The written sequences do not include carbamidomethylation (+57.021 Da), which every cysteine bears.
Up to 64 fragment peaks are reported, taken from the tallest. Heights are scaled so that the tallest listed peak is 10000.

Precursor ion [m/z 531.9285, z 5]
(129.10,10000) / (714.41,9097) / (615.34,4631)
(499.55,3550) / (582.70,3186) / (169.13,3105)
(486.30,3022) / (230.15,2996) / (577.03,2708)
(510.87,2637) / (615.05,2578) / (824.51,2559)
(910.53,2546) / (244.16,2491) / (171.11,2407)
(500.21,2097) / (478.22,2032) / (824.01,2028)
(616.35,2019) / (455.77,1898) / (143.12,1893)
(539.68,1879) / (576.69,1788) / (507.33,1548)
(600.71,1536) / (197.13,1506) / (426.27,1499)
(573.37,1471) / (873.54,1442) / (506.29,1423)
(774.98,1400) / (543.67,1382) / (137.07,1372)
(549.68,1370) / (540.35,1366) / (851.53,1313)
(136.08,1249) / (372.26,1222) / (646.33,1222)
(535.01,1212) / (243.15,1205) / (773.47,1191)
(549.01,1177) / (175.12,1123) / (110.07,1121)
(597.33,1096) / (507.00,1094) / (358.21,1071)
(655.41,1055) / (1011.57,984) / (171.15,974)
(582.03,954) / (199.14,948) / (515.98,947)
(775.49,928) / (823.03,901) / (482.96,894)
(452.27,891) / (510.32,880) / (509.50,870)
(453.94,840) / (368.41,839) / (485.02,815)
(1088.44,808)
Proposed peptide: VATKPVTKPVTKPVVVTPVVENKPK [90%]
Mods: none
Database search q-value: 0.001
Precursor neutral mass: 2654.606 Da
Assigned peaks: y1-H2O (129.10), a2 (143.12), b2 (171.11), y2 (244.16), y3 (372.26), internal-TKPV (426.27), y8^2 (455.77), b14^3 (482.96), y4 (486.30), y9^2 (506.29), b16^3 (549.01), b17^3 (582.70), y5-H2O (597.33), b18^3 (615.05), y5 (615.34), y6 (714.41), b16^2 (823.03), b17^2 (873.54), y8 (910.53), y9 (1011.57)

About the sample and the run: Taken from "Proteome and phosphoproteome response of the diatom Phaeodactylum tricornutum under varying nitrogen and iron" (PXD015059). Recorded for this sample: organism: Phaeodactylum tricornutum; material: cells. Protease used: trypsin. For these measurements the instrument was LTQ Orbitrap Velos.